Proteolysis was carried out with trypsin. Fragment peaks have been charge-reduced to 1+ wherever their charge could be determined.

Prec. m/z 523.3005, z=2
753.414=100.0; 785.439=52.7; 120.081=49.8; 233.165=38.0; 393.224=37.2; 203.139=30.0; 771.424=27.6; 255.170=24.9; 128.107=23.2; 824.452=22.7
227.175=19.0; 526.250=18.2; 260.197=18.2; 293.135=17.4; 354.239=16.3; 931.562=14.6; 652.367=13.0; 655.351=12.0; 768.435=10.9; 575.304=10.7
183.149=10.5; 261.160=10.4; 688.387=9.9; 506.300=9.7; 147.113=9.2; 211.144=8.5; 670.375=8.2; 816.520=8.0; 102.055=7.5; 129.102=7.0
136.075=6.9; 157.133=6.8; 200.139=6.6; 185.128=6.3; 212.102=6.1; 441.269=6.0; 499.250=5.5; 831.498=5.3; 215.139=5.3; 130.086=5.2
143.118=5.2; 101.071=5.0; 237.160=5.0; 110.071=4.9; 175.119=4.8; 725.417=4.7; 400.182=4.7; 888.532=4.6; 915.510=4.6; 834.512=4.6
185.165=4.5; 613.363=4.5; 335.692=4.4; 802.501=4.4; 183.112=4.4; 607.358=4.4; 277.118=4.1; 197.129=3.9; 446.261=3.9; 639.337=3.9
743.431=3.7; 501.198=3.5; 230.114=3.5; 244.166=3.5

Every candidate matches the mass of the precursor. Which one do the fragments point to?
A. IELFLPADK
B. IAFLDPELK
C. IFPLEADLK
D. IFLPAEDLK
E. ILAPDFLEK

The answer is C, IFPLEADLK. b and y ions matched to peaks: 1 for A, 3 for B, 8 for C, 6 for D and 2 for E.

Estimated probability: 99%
Peak annotations: 147.113: y1 +K | 260.197: y2 +L | 446.261: y4 +AD | 575.304: y5 +E | 688.387: y6 +L | 785.439: y7 +P | 393.224: y7^2+ | 261.160: b2 +IF | 129.102: y1-H2O | 130.086: y1-NH3 | 670.375: y6-H2O | 335.692: y6-H2O^2+ | 233.165: a2 | 526.250: PLEAD internal | 639.337: PLEADL internal | 102.055: imm E | 120.081: imm F